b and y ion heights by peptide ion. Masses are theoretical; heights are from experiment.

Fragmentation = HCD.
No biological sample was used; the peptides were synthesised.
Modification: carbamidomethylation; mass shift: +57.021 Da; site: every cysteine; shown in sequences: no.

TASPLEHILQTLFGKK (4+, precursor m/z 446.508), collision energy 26
* 147.113;9.62 "y1"
* 173.092;53.76 "b2"
* 240.152;10.02 "y4 2+"
* 260.124;12.10 "b3"
* 275.208;4.12 "y2"
* 296.694;4.07 "y5 2+"
* 332.229;18.59 "y3"
* 347.218;5.18 "y6 2+"
* 411.248;3.71 "y7 2+"
* 425.227;1.15 "b8 2+"
* 467.790;9.11 "y8 2+"
* 476.285;3.18 "y12 3+"
* 479.298;100.00 "y4"
* 481.769;4.93 "b9 2+"
* 508.636;84.47 "y13 3+"
* 524.332;5.37 "y9 2+"
* 537.647;69.87 "y14 3+"
* 545.798;7.62 "b10 2+"
* 561.326;1.45 "y15 3+"
* 592.382;20.92 "y5"
* 592.861;9.75 "y10 2+"
* 596.322;5.78 "b11 2+"
* 657.382;14.15 "y11 2+"
* 693.429;28.74 "y6"
* 713.924;30.54 "y12 2+"
* 762.451;34.08 "y13 2+"
* 821.488;16.08 "y7"
* 934.572;9.41 "y8"
* 962.531;3.41 "b9"
* 1047.656;1.01 "y9"
* 1090.589;1.38 "b10"

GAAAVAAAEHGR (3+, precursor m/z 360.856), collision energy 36
* 129.066;72.02 "b2"
* 175.119;38.40 "y1"
* 185.103;17.97 "y3 2+"
* 200.103;37.40 "b3"
* 232.140;32.96 "y2"
* 249.625;4.69 "y4 2+"
* 271.140;5.87 "b4"
* 285.143;26.46 "y5 2+"
* 320.662;31.35 "y6 2+"
* 356.180;15.04 "y7 2+"
* 369.199;98.58 "y3"
* 370.208;14.81 "b5"
* 405.714;0.79 "y8 2+"
* 498.242;46.29 "y4"
* 569.279;81.98 "y5"
* 640.316;83.69 "y6"
* 711.353;100.00 "y7"
* 712.362;34.47 "b9"
* 810.422;7.97 "y8"

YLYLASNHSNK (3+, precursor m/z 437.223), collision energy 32
* 147.113;19.65 "y1"
* 261.156;13.96 "y2"
* 277.155;63.04 "b2"
* 343.664;6.10 "y6 2+"
* 348.188;15.60 "y3"
* 379.183;22.89 "y7 2+"
* 435.725;20.98 "y8 2+"
* 440.218;2.17 "b3"
* 485.247;12.45 "y4"
* 517.257;12.83 "y9 2+"
* 525.256;3.20 "b9 2+"
* 573.799;3.43 "y10 2+"
* 599.290;7.81 "y5"
* 686.322;36.04 "y6"
* 757.359;100.00 "y7"
* 870.443;28.52 "y8"
* 1033.506;3.29 "y9"

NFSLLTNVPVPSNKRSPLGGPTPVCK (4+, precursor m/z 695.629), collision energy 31
* 147.113;1.92 "y1"
* 262.119;34.77 "b2"
* 307.143;8.14 "y2"
* 349.151;7.99 "b3"
* 462.235;3.29 "b4"
* 466.262;0.68 "y13 3+"
* 503.265;7.14 "y4"
* 504.277;1.54 "y14 3+"
* 513.276;0.67 "y10 2+"
* 565.638;19.27 "y16 3+"
* 575.319;2.76 "b5"
* 631.012;18.64 "y18 3+"
* 634.843;0.93 "y12 2+"
* 664.035;4.53 "y19 3+"
* 676.366;1.18 "b6"
* 698.890;0.93 "y13 2+"
* 701.365;1.13 "y6"
* 702.049;2.71 "y20 3+"
* 735.732;13.67 "y21 3+"
* 755.912;1.22 "y14 2+"
* 758.387;0.91 "y7"
* 773.427;10.49 "y22 3+"
* 790.409;1.84 "b7"
* 799.428;2.05 "y15 2+"
* 811.121;3.30 "y23 3+"
* 815.408;2.35 "y8"
* 834.465;3.09 "b15 2+"
* 840.132;10.65 "y24 3+"
* 847.954;49.27 "y16 2+"
* 889.478;2.85 "b8"
* 897.488;4.33 "y17 2+"
* 946.015;100.00 "y18 2+"
* 995.549;6.26 "y19 2+"
* 1025.545;1.14 "y10"
* 1052.570;7.35 "y20 2+"
* 1103.094;7.09 "y21 2+"
* 1159.636;1.59 "y22 2+"
* 1694.901;0.67 "y16"

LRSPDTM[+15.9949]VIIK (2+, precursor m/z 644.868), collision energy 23
* 147.113;53.52 "y1"
* 260.197;68.12 "y2"
* 270.192;12.68 "b2"
* 373.281;14.66 "y3"
* 409.197;19.91 "b7 2+"
* 458.731;56.10 "b8 2+"
* 515.273;53.66 "b9 2+"
* 569.304;53.42 "b5"
* 571.816;18.58 "b10 2+"
* 720.432;26.20 "y6"
* 817.387;16.61 "b7"
* 916.456;69.43 "b8"
* 932.512;14.39 "y8"
* 1019.544;33.54 "y9"
* 1029.540;100.00 "b9"
* 1142.624;98.34 "b10"

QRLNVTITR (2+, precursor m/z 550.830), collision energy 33
* 175.119;100.00 "y1"
* 276.167;15.08 "y2"
* 285.167;15.14 "b2"
* 356.709;5.46 "b6 2+"
* 389.251;11.72 "y3"
* 463.775;3.31 "b8 2+"
* 486.801;34.42 "y8 2+"
* 490.298;30.59 "y4"
* 512.294;11.26 "b4"
* 589.367;12.90 "y5"
* 611.362;14.56 "b5"
* 703.410;27.95 "y6"
* 712.410;22.96 "b6"
* 816.494;58.25 "y7"
* 825.494;25.71 "b7"
* 926.542;21.75 "b8"

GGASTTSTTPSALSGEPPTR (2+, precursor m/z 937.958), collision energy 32
* 175.119;2.41 "y1"
* 186.087;3.66 "b3"
* 273.119;1.37 "b4"
* 374.167;2.65 "b5"
* 470.272;45.80 "y4"
* 475.215;2.40 "b6"
* 556.291;1.72 "y11 2+"
* 656.336;4.82 "y6"
* 743.368;10.57 "y7"
* 856.452;7.03 "y8"
* 927.489;3.49 "y9"
* 1014.521;3.37 "y10"
* 1111.574;100.00 "y11"
* 1212.622;21.96 "y12"
* 1313.670;18.93 "y13"
* 1400.702;22.12 "y14"
* 1501.749;12.48 "y15"

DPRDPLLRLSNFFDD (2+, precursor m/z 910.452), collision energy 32
* 249.072;0.50 "y2"
* 369.188;14.32 "b3"
* 484.215;0.92 "b4"
* 786.420;20.58 "b13 2+"
* 804.412;0.92 "y13 2+"
* 843.934;4.41 "b14 2+"
* 852.939;100.00 "y14 2+"
* 1126.553;0.58 "y9"
* 1336.690;9.59 "y11"
* 1451.717;1.09 "y12"

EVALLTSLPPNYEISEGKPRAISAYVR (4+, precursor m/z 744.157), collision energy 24
* 175.119;0.44 "y1"
* 229.118;4.92 "b2"
* 300.155;11.33 "b3"
* 413.239;9.51 "b4"
* 468.275;0.76 "y8 2+"
* 526.324;6.12 "b5"
* 609.359;3.41 "y11 2+"
* 613.664;0.38 "y16 3+"
* 627.371;2.00 "b6"
* 684.029;1.38 "y18 3+"
* 714.403;1.72 "b7"
* 716.380;100.00 "y19 3+"
* 754.074;12.99 "y20 3+"
* 773.939;1.26 "y14 2+"
* 779.441;0.93 "y7"
* 783.085;9.43 "y21 3+"
* 816.768;22.88 "y22 3+"
* 827.487;1.45 "b8"
* 838.460;1.45 "y15 2+"
* 854.462;10.93 "y23 3+"
* 892.157;1.90 "y24 3+"
* 915.836;1.47 "y25 3+"
* 919.992;0.72 "y16 2+"
* 1025.539;5.16 "y18 2+"
* 1074.066;18.29 "y19 2+"
* 1174.124;0.70 "y21 2+"
* 1224.648;0.72 "y22 2+"

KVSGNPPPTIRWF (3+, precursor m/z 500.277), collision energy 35
* 166.086;13.87 "y1"
* 228.171;2.54 "b2"
* 243.637;2.02 "b5 2+"
* 292.164;3.42 "b6 2+"
* 315.203;1.02 "b3"
* 340.690;1.49 "b7 2+"
* 352.166;1.71 "y2"
* 372.224;5.45 "b4"
* 410.229;8.47 "y6 2+"
* 458.756;29.64 "y7 2+"
* 486.267;90.09 "b5"
* 507.282;15.44 "y8 2+"
* 508.267;5.01 "y3"
* 574.333;0.66 "b11 2+"
* 583.320;26.51 "b6"
* 621.351;8.22 "y4"
* 680.373;0.87 "b7"
* 722.398;16.65 "y5"
* 819.451;100.00 "y6"
* 916.504;23.58 "y7"
* 1013.557;0.92 "y8"

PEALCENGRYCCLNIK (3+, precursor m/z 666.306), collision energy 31
* 147.113;20.86 "y1"
* 227.103;50.73 "b2"
* 244.166;3.52 "y4 2+"
* 260.197;11.46 "y2"
* 298.140;39.75 "b3"
* 374.240;7.72 "y3"
* 411.224;3.91 "b4"
* 487.324;3.30 "y4"
* 649.311;11.24 "y10 2+"
* 713.832;7.01 "y11 2+"
* 793.847;43.14 "y12 2+"
* 850.389;31.54 "y13 2+"
* 869.361;12.48 "b14 2+"
* 885.908;100.00 "y14 2+"
* 950.429;51.32 "y15 2+"

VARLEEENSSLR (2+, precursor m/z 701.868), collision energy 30
* 171.113;25.66 "b2"
* 175.119;100.00 "y1"
* 288.203;7.60 "y2"
* 327.214;48.85 "b3"
* 462.267;9.05 "y4"
* 514.754;7.97 "b9 2+"
* 569.341;44.60 "b5"
* 576.310;59.28 "y5"
* 616.815;26.46 "y10 2+"
* 652.334;8.65 "y11 2+"
* 698.383;50.68 "b6"
* 705.353;60.11 "y6"
* 827.426;50.49 "b7"
* 834.395;74.71 "y7"
* 941.469;20.48 "b8"
* 963.438;49.85 "y8"
* 1028.501;7.68 "b9"
* 1076.522;68.85 "y9"
* 1115.533;39.82 "b10"
* 1228.617;52.83 "b11"

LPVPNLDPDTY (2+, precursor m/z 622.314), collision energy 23
* 182.081;100.00 "y1"
* 283.129;15.92 "y2"
* 495.209;8.88 "y4"
* 634.392;8.48 "b6"
* 749.419;30.69 "b7"
* 961.499;34.42 "b9"
* 1062.547;52.69 "b10"

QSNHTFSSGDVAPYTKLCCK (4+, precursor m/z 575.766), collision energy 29
* 147.113;13.51 "y1"
* 284.627;2.79 "b5 2+"
* 307.143;5.89 "y2"
* 357.177;9.03 "y8 3+"
* 467.174;7.51 "y3"
* 486.736;3.01 "y7 2+"
* 531.218;10.86 "b10 2+"
* 535.262;100.00 "y8 2+"
* 568.247;6.96 "b5"
* 570.781;58.79 "y9 2+"
* 580.258;13.99 "y4"
* 580.752;2.84 "b11 2+"
* 620.315;19.07 "y10 2+"
* 677.828;15.91 "y11 2+"
* 706.339;33.94 "y12 2+"
* 708.353;10.06 "y5"
* 715.316;7.39 "b6"
* 724.666;3.25 "y19 3+"
* 749.855;24.85 "y13 2+"
* 793.371;22.52 "y14 2+"
* 802.348;3.75 "b7"
* 809.401;21.02 "y6"
* 866.905;5.42 "y15 2+"
* 917.429;4.29 "y16 2+"
* 917.442;4.29 "b17 2+"
* 972.464;10.78 "y7"
* 1061.428;4.53 "b10"
* 1069.517;47.41 "y8"
* 1140.554;7.87 "y9"